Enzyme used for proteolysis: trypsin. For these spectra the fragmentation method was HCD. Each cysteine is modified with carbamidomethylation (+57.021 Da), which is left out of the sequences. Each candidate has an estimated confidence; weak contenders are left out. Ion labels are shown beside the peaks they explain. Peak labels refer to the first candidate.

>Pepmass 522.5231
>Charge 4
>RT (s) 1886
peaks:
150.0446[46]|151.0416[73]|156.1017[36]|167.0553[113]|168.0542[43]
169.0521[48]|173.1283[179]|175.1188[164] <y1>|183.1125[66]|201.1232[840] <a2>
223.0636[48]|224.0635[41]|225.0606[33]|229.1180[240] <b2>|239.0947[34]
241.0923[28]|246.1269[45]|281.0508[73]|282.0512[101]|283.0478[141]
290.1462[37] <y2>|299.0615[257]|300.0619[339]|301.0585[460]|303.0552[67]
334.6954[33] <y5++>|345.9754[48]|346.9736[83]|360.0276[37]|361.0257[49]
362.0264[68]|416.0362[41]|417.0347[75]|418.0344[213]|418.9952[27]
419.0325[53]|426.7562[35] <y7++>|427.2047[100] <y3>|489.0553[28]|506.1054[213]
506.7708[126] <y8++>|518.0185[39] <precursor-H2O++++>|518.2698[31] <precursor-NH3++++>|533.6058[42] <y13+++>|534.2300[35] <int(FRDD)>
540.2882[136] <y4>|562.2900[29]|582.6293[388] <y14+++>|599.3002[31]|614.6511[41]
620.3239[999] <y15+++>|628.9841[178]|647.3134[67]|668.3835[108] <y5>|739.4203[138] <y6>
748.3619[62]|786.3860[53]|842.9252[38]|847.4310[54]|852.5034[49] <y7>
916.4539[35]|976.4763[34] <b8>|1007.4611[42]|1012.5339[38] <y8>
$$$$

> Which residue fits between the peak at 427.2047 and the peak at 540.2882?
It works out to 113.0835, which fits leucine or isoleucine (L/I) (residue mass 113.0841).

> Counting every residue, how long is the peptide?
The peptide is 17 residues long.

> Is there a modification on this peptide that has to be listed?
No, none.

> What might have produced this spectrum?
1. DLLFRDDTVCLAKLHDR (prob. 0.99)

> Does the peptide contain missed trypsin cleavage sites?
The count is 2, after R5 and K13.